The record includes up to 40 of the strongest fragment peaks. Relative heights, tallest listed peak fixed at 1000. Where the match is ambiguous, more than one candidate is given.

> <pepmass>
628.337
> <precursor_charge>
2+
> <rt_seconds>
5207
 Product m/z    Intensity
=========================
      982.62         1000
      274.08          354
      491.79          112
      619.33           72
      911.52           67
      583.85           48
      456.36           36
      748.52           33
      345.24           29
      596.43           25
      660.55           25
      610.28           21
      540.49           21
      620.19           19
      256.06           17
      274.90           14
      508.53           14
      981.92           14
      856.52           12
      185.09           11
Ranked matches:
  (+304.21)-LAMQYAPSA: very high, 99%
Molecular formula: C50[13C]7H91N11[15N]2O16S | Theoretical neutral mass: 1254.6603 Da | Protein: Coatomer subunit epsilon (Cope, O89079) | Species: Mus musculus
Explained peaks:
- y3, 274.08
- y4, 345.24
- b6^2, 491.79
- b4, 748.52
- b5, 911.52
- b6, 982.62

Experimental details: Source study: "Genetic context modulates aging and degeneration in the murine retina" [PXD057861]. Sample organism: Mus musculus. Recorded for this sample: material: retina; mixed conditions: nine mouse strains at 4, 12 and 18 months, both sexes, plus pooled carrier channel. Digestion enzyme: trypsin. MS/MS on Orbitrap Eclipse, fragmentation by CID. Fragment tolerance: 0.5 m/z.